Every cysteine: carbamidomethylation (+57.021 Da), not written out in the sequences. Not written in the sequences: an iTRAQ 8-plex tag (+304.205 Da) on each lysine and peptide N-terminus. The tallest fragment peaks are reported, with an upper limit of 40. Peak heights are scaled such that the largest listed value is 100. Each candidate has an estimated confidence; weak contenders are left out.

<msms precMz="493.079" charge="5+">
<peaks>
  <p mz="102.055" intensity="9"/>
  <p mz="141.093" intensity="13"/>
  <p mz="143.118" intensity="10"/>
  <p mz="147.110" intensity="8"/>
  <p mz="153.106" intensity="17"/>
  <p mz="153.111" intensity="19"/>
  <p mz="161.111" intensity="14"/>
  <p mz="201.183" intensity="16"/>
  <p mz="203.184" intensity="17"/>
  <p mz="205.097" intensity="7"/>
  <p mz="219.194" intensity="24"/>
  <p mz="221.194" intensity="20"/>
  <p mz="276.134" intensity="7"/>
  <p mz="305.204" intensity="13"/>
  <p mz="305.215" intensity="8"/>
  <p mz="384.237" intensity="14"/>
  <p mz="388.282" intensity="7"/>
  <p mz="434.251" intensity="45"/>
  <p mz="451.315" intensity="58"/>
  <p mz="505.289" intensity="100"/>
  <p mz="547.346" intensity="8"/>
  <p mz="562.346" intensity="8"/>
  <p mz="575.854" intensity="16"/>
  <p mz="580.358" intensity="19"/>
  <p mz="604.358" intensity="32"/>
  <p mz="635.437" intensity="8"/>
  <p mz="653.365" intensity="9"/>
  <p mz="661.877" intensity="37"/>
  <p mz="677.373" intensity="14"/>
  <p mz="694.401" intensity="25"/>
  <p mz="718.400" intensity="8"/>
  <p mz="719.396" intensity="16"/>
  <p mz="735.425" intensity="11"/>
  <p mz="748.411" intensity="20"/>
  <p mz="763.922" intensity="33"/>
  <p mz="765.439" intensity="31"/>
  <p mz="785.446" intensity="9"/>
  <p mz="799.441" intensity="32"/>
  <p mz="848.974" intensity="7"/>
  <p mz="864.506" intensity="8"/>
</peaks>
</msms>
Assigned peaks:
451.32  y1
580.36  y2
694.40  y3
765.44  y4
864.51  y5
434.25  b1
505.29  b2
604.36  b3
718.40  b4
575.85  b5^2+
661.88  b7^2+
763.92  b9^2+
799.44  b10^2+
848.97  b11^2+
562.35  y2-18
677.37  y3-17
748.41  y4-17
653.37  b7-17^2+
205.10  internal FG
276.13  internal FGA
547.35  internal NK
719.40  internal NKGD
102.06  imm E
305.22  whole tag
Proposed peptide: EAVNKGDFGAVANEK (confidence 99%)
Elemental formula: C87[13C]21H177N28[15N]3O33
Monoisotopic mass: 2460.3741 Da
Order taken from the database: G6-D7, F8-G9

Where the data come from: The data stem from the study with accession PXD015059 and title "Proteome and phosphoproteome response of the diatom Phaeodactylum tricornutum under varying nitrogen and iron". The sample is from Phaeodactylum tricornutum. Conditions of this sample: material: cells; fraction: fraction 2. The measurements were made on LTQ Orbitrap Velos.